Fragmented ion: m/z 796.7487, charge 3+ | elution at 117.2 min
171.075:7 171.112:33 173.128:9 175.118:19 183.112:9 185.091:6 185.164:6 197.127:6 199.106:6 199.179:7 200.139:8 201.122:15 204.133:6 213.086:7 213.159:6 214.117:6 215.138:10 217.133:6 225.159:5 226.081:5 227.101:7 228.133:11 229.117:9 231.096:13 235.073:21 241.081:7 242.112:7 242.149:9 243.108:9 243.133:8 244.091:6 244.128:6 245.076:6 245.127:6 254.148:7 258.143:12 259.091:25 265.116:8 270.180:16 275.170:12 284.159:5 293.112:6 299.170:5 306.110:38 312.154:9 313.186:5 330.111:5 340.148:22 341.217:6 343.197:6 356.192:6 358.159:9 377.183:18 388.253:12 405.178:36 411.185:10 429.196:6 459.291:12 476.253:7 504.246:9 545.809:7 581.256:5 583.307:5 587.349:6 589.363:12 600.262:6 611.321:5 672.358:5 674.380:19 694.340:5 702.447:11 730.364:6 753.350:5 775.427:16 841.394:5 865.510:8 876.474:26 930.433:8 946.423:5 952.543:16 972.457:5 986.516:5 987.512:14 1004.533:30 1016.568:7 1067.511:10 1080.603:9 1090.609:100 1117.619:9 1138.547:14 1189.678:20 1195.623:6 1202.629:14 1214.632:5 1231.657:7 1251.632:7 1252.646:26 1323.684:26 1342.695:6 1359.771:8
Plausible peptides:
1) EEVASTLEAVQNIQTTSQALQK (99%)
Mods: none
Calculated mass: 2387.2180 Da
Mass error: +2.6 ppm
Bond coverage: 15 of 21
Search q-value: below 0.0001
Source protein: F-BAR domain only protein 2 (FCHO2, A0A671W295)
Protein positions: 117-138
Precursor neutral mass: 2387.224 Da
Order not shown by the fragments: S5-L7, E8-A9, V10-Q11, Q21-K22
Peak annotations:
275.17: y2+
388.25: y3+
459.29: y4+
587.35: y5+
674.38: y6+
775.43: y7+
876.47: y8+
1004.53: y9+
1117.62: y10+
1231.66: y11+
259.09: b2+
358.16: b3+
429.20: b4+
730.36: b7+
930.43: b9+
258.14: y2-NH3+
986.52: y9-H2O+
987.51: y9-NH3+
1214.63: y11-NH3+
1342.70: y12-NH3+
241.08: b2-H2O+
340.15: b3-H2O+
411.19: b4-H2O+
841.39: b8-H2O+
231.10: a2+
299.17: int. AVQ
313.19: int. QAL
343.20: int. IQT
356.19: int. QNI
Another precursor seems to contribute: SM[Oxidation]AVVPPISLSTTFK [z=2] - b2+ 235.07, b3+ 306.11, b4+ 405.18, b5+ 504.25, y5+ 583.31, y10+ 1090.61, y11+ 1189.68

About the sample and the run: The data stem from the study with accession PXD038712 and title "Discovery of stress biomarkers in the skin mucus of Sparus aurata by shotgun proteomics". Taxonomy: Sparus aurata. Experimental condition: material: skin mucus; treatment: hypoxia. Enzymatic digestion was performed using trypsin. Which instrument? Q Exactive.